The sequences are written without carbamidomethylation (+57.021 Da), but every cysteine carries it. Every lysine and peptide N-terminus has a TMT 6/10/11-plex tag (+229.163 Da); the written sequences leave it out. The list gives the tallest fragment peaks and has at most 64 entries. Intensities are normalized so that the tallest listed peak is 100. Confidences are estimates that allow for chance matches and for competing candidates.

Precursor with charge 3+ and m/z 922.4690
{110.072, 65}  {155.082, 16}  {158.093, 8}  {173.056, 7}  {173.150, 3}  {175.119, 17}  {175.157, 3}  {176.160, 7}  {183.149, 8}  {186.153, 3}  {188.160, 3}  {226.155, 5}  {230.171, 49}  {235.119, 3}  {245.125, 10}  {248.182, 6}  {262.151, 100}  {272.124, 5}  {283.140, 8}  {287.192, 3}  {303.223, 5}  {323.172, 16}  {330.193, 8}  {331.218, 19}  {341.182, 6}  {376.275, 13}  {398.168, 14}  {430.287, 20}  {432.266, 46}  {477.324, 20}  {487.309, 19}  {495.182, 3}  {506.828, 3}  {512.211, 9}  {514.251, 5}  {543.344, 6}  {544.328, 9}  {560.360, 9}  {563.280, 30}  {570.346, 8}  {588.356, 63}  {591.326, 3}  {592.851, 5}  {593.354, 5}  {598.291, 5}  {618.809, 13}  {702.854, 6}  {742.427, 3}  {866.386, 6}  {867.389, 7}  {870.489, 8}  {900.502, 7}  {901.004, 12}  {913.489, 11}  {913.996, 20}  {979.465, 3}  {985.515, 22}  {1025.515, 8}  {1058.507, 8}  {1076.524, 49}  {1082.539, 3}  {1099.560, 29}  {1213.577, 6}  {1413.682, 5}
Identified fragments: 110.072 [immonium H], 155.082 [internal PG], 158.093 [y1-NH3], 175.119 [y1], 230.171 [intact tag], 235.119 [internal HP], 245.125 [y2-NH3], 262.151 [y2], 283.140 [internal PGQ], 303.223 [a1], 331.218 [b1], 341.182 [internal PGVS], 398.168 [internal PGQD], 430.287 [b2], 487.309 [b3], 512.211 [internal PGQDN], 514.251 [internal PLSTD], 560.360 [a4], 563.280 [y5], 570.346 [b4-H2O], 588.356 [b4], 591.326 [internal PGVSLH], 598.291 [y11-H2O^2], 742.427 [b6], 866.386 [y8], 867.389 [y8 13C], 870.489 [b7], 979.465 [y9], 985.515 [b8], 1058.507 [y10-H2O], 1076.524 [y10], 1082.539 [b9-NH3], 1099.560 [b9], 1213.577 [y11]
Leading candidate: TVGTPGQDNPGVSLHPLSTDSVDSR
Match probability: 0.99
Mods: only the fixed ones | Calculated mass: 2764.3831 Da | Matched intensity: 70% | Bond coverage: 15 of 24 | Neutral mass: 2764.385 Da | Stretches of unproven order: P5-G6, P10-L14, S18-D20, S21-D23

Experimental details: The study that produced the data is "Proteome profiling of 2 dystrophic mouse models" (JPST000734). Material from Mus musculus was analysed. Conditions of this sample: strain: C57BL/6 background; material: tibialis anterior muscle; health: mixed: healthy and Duchenne muscular dystrophy models; time: 16 weeks of age; multiplexed genotypes: wild type, mdx, mdx52 (3 mice each); fraction: IEF fraction 36. Cleaved with trypsin. Instrument = Q Exactive; fragmentation = HCD.